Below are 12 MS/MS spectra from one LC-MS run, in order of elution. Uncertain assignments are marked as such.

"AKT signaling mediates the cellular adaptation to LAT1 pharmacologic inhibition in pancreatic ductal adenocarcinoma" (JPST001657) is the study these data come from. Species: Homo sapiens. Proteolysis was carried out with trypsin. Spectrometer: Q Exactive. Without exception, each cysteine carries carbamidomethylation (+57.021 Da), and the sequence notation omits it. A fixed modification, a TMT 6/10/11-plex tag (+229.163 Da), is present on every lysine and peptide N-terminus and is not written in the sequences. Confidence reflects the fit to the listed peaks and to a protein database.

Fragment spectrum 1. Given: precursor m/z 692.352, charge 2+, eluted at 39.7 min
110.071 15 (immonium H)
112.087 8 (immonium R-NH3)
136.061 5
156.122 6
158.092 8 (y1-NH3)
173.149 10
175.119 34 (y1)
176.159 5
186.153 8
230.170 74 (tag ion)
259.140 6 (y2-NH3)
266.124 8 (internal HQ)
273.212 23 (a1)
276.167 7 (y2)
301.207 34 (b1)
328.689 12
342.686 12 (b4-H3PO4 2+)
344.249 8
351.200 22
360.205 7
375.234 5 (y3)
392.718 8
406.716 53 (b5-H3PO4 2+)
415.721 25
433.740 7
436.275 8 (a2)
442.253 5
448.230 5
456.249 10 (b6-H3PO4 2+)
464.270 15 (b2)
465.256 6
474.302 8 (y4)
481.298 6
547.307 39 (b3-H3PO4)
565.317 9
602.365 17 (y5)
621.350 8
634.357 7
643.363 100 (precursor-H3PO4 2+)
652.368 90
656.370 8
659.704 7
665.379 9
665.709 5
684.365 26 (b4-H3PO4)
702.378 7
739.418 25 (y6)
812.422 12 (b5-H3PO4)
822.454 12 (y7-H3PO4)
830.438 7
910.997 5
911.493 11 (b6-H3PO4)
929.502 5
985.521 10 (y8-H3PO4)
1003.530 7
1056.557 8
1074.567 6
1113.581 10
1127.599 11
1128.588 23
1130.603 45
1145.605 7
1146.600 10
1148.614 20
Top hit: AYT[+79.9663]HQVVTR
Probability correct: 0.99
Close rivals: none
Monoisotopic mass: 1382.6911 Da
Intensity explained: 56%
Organism: Homo sapiens

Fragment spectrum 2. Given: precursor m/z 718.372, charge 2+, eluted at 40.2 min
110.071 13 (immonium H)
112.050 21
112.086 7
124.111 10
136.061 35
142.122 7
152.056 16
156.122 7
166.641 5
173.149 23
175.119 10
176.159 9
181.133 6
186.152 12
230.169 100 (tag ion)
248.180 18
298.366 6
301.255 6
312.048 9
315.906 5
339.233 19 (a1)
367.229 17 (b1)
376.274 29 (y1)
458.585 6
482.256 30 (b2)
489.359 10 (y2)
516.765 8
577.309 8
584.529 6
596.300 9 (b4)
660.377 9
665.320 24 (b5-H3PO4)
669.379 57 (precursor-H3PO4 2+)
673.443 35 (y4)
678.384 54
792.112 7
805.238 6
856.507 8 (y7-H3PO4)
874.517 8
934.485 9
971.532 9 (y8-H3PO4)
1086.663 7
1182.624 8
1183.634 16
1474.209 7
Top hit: HDGGS[+79.9663]PSIK
Probability correct: 0.99
Close rivals: none
Monoisotopic mass: 1434.7274 Da
Intensity explained: 49%
Organism: Homo sapiens

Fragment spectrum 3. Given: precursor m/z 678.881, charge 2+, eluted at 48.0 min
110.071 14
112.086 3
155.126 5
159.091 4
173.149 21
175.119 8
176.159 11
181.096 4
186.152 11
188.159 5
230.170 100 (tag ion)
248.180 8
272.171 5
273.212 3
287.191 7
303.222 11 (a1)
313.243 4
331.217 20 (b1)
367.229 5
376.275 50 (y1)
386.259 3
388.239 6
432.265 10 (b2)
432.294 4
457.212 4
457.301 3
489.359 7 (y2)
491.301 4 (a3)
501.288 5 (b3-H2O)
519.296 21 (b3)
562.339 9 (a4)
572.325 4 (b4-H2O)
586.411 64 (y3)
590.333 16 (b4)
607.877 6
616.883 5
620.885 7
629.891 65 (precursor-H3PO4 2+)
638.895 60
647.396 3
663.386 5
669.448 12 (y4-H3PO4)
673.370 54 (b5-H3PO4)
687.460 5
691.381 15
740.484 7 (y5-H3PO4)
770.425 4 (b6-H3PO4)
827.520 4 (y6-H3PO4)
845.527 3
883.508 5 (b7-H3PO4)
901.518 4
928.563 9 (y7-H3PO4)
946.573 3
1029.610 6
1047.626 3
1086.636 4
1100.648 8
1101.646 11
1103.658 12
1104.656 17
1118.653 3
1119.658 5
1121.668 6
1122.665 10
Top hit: TTSAT[+79.9663]PLK
Probability correct: 0.99
Close rivals: none
Monoisotopic mass: 1355.7467 Da
Intensity explained: 59%
Organism: Homo sapiens

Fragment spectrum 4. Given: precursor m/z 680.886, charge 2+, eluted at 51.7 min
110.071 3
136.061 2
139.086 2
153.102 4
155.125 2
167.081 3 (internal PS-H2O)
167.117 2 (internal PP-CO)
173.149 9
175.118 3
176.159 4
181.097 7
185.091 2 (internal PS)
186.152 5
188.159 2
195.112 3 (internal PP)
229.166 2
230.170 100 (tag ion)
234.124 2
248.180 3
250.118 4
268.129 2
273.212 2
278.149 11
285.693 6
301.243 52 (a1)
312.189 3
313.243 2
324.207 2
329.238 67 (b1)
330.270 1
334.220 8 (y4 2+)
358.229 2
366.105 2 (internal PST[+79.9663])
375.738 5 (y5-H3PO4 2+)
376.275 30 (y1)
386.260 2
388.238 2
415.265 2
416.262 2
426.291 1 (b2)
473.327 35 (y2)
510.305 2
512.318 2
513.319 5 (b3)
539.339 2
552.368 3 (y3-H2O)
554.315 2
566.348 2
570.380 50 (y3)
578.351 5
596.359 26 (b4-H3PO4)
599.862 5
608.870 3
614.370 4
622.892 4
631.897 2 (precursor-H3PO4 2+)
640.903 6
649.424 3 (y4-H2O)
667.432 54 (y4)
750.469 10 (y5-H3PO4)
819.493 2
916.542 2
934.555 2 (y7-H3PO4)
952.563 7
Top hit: VPST[+79.9663]PPPK
Probability correct: 0.99
Close rivals: none
Monoisotopic mass: 1359.7569 Da
Intensity explained: 77%
Organism: Homo sapiens

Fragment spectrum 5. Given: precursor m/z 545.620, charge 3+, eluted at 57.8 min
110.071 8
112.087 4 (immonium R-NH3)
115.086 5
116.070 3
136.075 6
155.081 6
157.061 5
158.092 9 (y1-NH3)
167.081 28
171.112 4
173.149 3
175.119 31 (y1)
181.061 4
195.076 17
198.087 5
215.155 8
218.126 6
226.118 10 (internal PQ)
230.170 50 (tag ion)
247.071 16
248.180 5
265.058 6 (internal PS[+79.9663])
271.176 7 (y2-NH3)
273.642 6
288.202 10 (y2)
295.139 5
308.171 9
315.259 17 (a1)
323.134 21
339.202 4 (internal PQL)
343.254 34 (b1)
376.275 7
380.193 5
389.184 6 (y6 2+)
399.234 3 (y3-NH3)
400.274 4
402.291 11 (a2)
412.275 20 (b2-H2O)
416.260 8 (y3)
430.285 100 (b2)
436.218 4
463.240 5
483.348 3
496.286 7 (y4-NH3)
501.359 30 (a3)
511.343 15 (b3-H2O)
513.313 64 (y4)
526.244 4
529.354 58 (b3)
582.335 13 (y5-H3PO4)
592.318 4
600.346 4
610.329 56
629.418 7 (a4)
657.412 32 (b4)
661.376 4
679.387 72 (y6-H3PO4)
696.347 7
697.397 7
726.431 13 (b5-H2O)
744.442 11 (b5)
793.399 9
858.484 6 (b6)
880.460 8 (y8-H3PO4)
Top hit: LSVQSNPS[+79.9663]PQLR
Probability correct: 0.99
Close rivals: none
Monoisotopic mass: 1633.8392 Da
Intensity explained: 70%

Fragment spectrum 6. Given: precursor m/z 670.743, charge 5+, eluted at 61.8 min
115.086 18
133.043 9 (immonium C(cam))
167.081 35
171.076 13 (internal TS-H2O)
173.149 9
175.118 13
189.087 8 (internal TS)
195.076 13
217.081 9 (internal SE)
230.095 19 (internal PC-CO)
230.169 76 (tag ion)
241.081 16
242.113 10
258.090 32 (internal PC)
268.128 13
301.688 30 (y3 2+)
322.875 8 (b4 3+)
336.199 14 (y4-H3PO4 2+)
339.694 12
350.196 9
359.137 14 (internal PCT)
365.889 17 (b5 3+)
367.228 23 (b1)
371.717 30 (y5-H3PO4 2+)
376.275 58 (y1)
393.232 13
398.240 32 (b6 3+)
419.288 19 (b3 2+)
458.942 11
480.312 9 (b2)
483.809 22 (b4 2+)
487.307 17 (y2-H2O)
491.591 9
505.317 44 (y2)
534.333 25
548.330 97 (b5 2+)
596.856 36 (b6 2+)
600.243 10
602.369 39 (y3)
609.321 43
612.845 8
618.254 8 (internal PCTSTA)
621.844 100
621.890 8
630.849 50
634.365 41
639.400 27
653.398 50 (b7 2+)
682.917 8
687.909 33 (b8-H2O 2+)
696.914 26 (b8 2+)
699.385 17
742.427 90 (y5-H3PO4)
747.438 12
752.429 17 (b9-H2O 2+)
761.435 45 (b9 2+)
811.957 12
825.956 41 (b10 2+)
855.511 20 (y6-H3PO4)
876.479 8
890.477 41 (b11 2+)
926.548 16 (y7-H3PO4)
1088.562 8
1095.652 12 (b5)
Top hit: HIKEEPLSEEEPCTSTAIAS[+79.9663]PEK
Probability correct: 0.99
Close rivals: none
Monoisotopic mass: 3348.6769 Da
Intensity explained: 66%
Organism: Homo sapiens

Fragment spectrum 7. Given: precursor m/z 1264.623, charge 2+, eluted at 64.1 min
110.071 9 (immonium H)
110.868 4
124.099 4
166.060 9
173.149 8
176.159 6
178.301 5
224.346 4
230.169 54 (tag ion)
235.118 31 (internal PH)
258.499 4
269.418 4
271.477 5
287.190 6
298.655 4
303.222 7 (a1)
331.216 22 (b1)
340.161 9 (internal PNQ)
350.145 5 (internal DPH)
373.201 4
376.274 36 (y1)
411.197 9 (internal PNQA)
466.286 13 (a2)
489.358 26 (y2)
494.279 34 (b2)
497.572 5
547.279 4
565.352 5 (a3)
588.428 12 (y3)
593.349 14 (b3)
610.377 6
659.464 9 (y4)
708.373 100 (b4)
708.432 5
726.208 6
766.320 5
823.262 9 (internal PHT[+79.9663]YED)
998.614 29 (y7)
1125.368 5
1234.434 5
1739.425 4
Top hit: TYVDPHT[+79.9663]YEDPNQAVLK
Probability correct: 0.55
Close rivals: TYVDPHTY[+79.9663]EDPNQAVLK, probability 0.40
The site of the modification is ambiguous.
Organism: Homo sapiens

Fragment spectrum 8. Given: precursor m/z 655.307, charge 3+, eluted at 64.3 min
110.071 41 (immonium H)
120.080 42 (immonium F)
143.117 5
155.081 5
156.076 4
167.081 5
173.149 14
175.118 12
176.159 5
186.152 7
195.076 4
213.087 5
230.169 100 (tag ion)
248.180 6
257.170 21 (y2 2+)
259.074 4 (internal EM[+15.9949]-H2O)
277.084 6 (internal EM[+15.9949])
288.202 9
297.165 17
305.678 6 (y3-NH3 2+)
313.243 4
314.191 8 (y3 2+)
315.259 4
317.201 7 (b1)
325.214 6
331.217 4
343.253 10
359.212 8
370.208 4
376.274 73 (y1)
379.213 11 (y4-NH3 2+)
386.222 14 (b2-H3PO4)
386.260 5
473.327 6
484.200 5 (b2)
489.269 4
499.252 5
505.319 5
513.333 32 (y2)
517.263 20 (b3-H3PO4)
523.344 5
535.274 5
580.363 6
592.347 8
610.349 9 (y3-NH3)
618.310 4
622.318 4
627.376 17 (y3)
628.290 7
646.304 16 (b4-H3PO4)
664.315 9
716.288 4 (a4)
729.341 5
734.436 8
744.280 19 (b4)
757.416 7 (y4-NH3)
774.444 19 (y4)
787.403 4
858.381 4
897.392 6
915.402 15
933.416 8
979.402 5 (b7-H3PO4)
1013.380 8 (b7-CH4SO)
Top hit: SS[+79.9663]MEM[+15.9949]EGIFNHK
Probability correct: 0.95
Close rivals: none
Monoisotopic mass: 1962.8986 Da
Intensity explained: 66%
Organism: Homo sapiens

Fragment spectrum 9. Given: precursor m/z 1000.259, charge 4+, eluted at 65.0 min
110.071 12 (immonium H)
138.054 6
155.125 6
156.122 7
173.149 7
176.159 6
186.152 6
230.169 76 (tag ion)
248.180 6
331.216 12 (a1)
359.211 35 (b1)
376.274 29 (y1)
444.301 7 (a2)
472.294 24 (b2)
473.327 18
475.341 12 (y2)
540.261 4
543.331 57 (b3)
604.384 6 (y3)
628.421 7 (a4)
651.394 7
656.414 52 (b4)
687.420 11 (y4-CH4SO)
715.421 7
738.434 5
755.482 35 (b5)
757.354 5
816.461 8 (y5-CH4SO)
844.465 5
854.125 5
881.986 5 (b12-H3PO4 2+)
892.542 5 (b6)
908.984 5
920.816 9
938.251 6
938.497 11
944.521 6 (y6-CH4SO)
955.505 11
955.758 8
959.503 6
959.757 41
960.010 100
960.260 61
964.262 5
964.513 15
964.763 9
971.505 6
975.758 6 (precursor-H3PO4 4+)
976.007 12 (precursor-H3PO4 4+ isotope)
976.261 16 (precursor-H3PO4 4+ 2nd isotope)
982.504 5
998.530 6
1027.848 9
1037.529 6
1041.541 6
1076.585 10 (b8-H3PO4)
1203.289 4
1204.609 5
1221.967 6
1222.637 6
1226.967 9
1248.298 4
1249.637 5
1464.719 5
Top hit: EIAIVHS[+79.9663]DAEKEQEEEEQKQEM[+15.9949]EVK
Probability correct: 0.90
Close rivals: none
Monoisotopic mass: 3997.0050 Da
Intensity explained: 49%
Organism: Homo sapiens

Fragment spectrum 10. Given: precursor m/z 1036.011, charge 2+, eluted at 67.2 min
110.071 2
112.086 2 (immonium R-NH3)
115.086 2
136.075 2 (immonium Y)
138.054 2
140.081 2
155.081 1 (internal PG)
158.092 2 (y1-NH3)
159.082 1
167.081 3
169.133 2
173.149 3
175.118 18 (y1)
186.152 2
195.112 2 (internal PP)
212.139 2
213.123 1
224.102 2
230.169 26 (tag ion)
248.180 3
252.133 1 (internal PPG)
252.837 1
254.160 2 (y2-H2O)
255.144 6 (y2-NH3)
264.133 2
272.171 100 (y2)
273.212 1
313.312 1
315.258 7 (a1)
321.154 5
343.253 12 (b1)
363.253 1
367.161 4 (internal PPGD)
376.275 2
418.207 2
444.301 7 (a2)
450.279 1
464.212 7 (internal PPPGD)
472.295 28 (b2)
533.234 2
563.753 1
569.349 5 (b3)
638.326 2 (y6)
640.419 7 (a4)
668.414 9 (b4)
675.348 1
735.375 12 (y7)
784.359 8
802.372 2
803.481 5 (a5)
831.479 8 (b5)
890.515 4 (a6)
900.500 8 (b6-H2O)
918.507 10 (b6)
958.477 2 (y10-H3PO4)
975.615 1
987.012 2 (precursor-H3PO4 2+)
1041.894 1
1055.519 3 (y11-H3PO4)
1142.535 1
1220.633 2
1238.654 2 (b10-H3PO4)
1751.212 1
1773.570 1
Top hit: LEPVYSPPGS[+79.9663]PPPGDPR
Probability correct: 0.98
Close rivals: none
Monoisotopic mass: 2070.0026 Da
Intensity explained: 81%
Organism: Homo sapiens

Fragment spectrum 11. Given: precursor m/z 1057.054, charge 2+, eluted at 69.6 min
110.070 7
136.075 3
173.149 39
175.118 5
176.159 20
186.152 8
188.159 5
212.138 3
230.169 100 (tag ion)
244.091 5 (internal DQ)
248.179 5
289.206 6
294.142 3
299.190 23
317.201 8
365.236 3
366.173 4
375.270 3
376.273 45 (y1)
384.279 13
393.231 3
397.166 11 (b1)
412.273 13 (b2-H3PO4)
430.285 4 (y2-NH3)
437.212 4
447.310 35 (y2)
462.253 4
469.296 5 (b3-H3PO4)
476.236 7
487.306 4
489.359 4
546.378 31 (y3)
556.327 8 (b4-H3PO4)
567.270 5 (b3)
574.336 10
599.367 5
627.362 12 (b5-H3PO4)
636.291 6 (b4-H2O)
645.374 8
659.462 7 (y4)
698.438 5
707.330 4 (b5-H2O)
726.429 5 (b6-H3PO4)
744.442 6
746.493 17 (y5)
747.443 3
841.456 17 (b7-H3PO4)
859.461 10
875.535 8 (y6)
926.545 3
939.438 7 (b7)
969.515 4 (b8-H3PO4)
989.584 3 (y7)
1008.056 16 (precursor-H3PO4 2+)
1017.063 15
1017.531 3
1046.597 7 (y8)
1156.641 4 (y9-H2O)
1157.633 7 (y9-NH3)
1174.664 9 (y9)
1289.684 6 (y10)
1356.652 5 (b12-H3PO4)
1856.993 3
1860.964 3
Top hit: S[+79.9663]IGSAVDQGNESIVAK
Probability correct: 0.98
Close rivals: none
Monoisotopic mass: 2112.0870 Da
Intensity explained: 61%
Organism: Homo sapiens

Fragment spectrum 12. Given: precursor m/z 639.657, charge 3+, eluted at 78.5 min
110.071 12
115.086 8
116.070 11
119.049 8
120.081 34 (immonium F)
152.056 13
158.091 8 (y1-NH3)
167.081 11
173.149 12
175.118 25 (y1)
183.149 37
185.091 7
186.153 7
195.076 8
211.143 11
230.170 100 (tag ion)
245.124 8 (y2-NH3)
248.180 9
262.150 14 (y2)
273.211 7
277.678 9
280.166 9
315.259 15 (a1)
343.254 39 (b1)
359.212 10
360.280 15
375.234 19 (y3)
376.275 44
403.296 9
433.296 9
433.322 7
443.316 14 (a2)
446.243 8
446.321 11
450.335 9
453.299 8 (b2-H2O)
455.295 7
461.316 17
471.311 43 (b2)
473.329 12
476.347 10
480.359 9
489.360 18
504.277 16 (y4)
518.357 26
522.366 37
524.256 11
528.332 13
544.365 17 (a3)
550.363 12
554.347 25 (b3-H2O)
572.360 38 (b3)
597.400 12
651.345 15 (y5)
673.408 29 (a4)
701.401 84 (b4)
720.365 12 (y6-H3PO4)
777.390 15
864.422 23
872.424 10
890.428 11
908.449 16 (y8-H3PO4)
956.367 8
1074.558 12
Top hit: LQTEPLSTS[+79.9663]FEISR
Probability correct: 0.80
Close rivals: LQTEPLS[+79.9663]TSFEISR, probability 0.10; LQTEPLST[+79.9663]SFEISR, probability 0.05
The site of the modification is ambiguous.
Organism: Homo sapiens